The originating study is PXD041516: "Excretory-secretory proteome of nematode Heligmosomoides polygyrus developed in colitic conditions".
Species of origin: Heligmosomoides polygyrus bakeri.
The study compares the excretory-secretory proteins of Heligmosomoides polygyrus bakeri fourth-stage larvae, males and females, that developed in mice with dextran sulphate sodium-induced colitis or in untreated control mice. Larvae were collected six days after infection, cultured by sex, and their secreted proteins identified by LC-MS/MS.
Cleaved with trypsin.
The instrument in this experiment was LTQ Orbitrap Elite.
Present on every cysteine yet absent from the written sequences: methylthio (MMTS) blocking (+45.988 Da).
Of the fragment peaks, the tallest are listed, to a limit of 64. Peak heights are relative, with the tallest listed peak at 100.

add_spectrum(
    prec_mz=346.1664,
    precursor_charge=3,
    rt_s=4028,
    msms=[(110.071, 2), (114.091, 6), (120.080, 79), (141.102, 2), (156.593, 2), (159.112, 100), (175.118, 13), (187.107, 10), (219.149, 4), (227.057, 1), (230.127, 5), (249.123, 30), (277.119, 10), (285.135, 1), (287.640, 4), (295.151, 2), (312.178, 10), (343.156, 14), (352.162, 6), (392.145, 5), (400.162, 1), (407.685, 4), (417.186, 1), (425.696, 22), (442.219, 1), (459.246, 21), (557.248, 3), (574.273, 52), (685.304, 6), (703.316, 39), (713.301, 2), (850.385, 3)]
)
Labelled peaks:
| m/z | ion |
|---|---|
| 110.071 | imm. H |
| 120.080 | imm. F |
| 156.593 | y2 2+ |
| 159.112 | a2 |
| 175.118 | y1 |
| 187.107 | b2 |
| 230.127 | y3 2+ |
| 249.123 | internal FE-CO |
| 277.119 | internal FE |
| 285.135 | internal FH |
| 287.640 | y4 2+ |
| 295.151 | y2-NH3 |
| 312.178 | y2 |
| 343.156 | y5-H2O 2+ |
| 352.162 | y5 2+ |
| 392.145 | internal FED |
| 400.162 | internal DFH |
| 417.186 | y6-NH3 2+ |
| 425.696 | y6 2+ |
| 442.219 | y3-NH3 |
| 459.246 | y3 |
| 557.248 | y4-NH3 |
| 574.273 | y4 |
| 685.304 | y5-H2O |
| 703.316 | y5 |
| 850.385 | y6 |
Rank 1: SVFEDFHR (confidence 0.99)
Mods: none; Matched intensity: 96%; Bond coverage: 6 of 7; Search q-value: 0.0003